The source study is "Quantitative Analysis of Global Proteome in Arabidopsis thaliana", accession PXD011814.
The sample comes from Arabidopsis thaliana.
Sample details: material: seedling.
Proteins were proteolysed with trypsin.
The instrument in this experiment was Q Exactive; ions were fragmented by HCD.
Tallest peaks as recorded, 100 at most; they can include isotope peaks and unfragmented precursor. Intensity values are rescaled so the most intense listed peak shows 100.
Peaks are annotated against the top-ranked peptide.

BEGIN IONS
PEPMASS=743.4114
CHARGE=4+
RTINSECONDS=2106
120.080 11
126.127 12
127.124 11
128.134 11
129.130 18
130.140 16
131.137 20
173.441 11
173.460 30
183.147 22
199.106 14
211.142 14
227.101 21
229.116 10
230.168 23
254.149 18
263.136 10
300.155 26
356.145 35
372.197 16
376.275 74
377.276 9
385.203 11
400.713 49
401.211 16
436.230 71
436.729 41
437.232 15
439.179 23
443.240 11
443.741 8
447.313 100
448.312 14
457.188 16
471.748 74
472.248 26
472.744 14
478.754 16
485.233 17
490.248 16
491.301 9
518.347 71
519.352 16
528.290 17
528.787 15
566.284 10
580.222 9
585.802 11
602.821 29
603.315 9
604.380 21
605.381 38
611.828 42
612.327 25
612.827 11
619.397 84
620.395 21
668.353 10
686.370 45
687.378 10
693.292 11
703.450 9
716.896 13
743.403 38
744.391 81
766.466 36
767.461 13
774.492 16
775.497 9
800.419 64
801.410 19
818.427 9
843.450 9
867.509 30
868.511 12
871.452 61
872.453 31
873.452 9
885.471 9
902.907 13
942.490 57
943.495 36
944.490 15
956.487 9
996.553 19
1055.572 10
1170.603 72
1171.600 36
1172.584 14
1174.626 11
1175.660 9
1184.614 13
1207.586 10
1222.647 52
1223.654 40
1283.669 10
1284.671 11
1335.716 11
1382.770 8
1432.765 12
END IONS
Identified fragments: 376.275 = y1 +K[TMT6plex]; 447.313 = y2 +A; 518.347 = y3 +A; 619.397 = y4 +T; 766.466 = y5 +F; 867.509 = y6 +T; 996.553 = y7 +E; 1222.647 = y9 +PE; 611.828 = y9 2+; 1335.716 = y10 +L; 1432.765 = y11 +P; 716.896 = y11 2+; 490.248 = b2 +[TMT6plex]-EM; 686.370 = b4 +PV; 800.419 = b6 +GG; 871.452 = b7 +A; 942.490 = b8 +A; 1055.572 = b9 +L; 1170.603 = b10 +D; 1283.669 = b11 +L; 1382.770 = b12 +V; 602.821 = y9-H2O 2+; 603.315 = y9-NH3 2+; 668.353 = b4-H2O; 183.147 = internal-PL-CO; 199.106 = internal-PE-CO; 211.142 = internal-PL; 227.101 = internal-PE; 229.116 = internal-LD; 254.149 = internal-PVG; 300.155 = internal-ALD; 356.145 = internal-PEE; 457.188 = internal-PEET; 566.284 = internal-PLPEE; 120.080 = immonium F; 230.168 = tag ion; 126.127 = reporter ion; 127.124 = reporter ion; 128.134 = reporter ion; 129.130 = reporter ion; 130.140 = reporter ion; 131.137 = reporter ion; 377.276 = y1 M+1; 448.312 = y2 M+1; 519.352 = y3 M+1; 612.327 = y9 2+ M+1; 612.827 = y9 2+ M+2; 620.395 = y4 M+1; 687.378 = b4 M+1; 868.511 = y6 M+1; 872.453 = b7 M+1; 873.452 = b7 M+2; 943.495 = b8 M+1; 944.490 = b8 M+2; 1171.600 = b10 M+1; 1223.654 = y9 M+1; 1284.671 = b11 M+1
Proposed sequence: [TMT6plex]-EMPVGGAALDLVGVPLPEETFTAAK[TMT6plex] (secure)
Elemental formula: C129[13C]8H222N28[15N]2O40S
Monoisotopic mass: 2969.6189 Da
Error: -0.8 ppm
Bond coverage: 19 of 24
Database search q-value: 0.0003
Precursor neutral mass: 2969.616 Da
Order not shown by the fragments: E1-M2, P3-V4, G13-V14, P17-E18